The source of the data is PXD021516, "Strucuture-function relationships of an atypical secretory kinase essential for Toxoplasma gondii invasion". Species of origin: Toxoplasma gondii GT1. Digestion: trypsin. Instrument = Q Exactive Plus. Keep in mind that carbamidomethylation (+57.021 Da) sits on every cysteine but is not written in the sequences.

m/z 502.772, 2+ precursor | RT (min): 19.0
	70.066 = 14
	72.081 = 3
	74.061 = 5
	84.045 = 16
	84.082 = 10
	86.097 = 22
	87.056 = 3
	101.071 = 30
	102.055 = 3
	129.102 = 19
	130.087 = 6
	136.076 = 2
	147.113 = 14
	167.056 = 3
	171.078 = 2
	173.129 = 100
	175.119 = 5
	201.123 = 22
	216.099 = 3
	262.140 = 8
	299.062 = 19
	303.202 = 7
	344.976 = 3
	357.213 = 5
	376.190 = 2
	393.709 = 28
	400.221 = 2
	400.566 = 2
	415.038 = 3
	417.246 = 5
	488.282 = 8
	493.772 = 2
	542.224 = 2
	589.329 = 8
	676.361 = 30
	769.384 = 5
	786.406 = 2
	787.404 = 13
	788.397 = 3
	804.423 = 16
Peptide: SLQSTANGVK 99%
Modified residues: none
Molecular formula: C41H73N13O16
Theoretical neutral mass: 1003.5298 Da
Share of listed intensity explained: 79%
Bond coverage: 7 of 9
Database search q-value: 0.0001
Source protein: Dense granule protein GRA14 (TGGT1_239740, A0A125YJW1)
Organism: Toxoplasma gondii
Observed mass: 1003.529 Da
Assigned peaks:
72.081 → V immonium
74.061 → T immonium
84.045 → Q-NH3 immonium
84.082 → K-NH3 immonium
86.097 → L/I immonium
87.056 → N immonium
101.071 → Q immonium
129.102 → y1-H2O
130.087 → y1-NH3
147.113 → y1
173.129 → a2
201.123 → b2
216.099 → internal QS
303.202 → y3
393.709 → y8-H2O^2
400.221 → y4-NH3
417.246 → y4
488.282 → y5
493.772 → p-H2O^2
589.329 → y6
676.361 → y7
786.406 → y8-H2O
804.423 → y8